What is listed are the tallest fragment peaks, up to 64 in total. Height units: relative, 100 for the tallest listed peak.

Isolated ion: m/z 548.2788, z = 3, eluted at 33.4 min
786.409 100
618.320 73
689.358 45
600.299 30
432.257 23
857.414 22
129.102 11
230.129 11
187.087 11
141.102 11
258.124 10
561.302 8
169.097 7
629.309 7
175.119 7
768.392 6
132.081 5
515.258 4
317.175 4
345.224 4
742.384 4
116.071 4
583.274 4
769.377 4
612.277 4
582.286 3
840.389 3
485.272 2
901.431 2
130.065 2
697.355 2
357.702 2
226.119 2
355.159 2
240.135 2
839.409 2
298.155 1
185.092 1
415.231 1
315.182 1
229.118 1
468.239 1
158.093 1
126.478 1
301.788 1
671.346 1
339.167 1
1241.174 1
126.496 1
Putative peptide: AWKENLDPAGESGIR
Assignment confidence: near certain, 99%
Alternative assignments: -
Intensity explained: 87%
Precursor neutral mass: 1641.815 Da
Residues whose order the peaks leave open: A1-W2, K3-E4, G13-I14
Fragment ions:
786.409 100 "y8+"
618.320 73 "y6+"
689.358 45 "y7+"
600.299 30 "y6-H2O+"
432.257 23 "y4+"
857.414 22 "b7+"
129.102 11 "?"
230.129 11 "a2+"
187.087 11 "?"
141.102 11 "PA-CO internal"
258.124 10 "b2+"
561.302 8 "y5+"
169.097 7 "PA internal"
629.309 7 "b5+"
175.119 7 "y1+"
768.392 6 "y8-H2O+"
132.081 5 "?"
515.258 4 "b4+"
317.175 4 "?"
345.224 4 "y3+"
742.384 4 "b6+"
116.071 4 "?"
583.274 4 "?"
769.377 4 "y8-NH3+"
612.277 4 "b5-NH3+"
582.286 3 "?"
840.389 3 "b7-NH3+"
485.272 2 "KENL internal"
901.431 2 "y9+"
130.065 2 "?"
697.355 2 "?"
357.702 2 "?"
226.119 2 "PAG internal"
355.159 2 "PAGE internal"
240.135 2 "?"
839.409 2 "b7-H2O+"
298.155 1 "?"
185.092 1 "?"
415.231 1 "y4-NH3+"
315.182 1 "WK internal"
229.118 1 "LD internal"
468.239 1 "?"
158.093 1 "y1-NH3+"
126.478 1 "?"
301.788 1 "?"
671.346 1 "y7-H2O+"
339.167 1 "?"
1241.174 1 "?"
126.496 1 "?"

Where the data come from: The sample analysed here came from Sordaria macrospora. Sample details: strain: R19027 (wild type); genotype: wild type; genome: PRJNA391581; material: mycelium; time: 7 days; medium: BMM liquid medium; method: trypsin digestion, pH 8. Proteins were proteolysed with trypsin.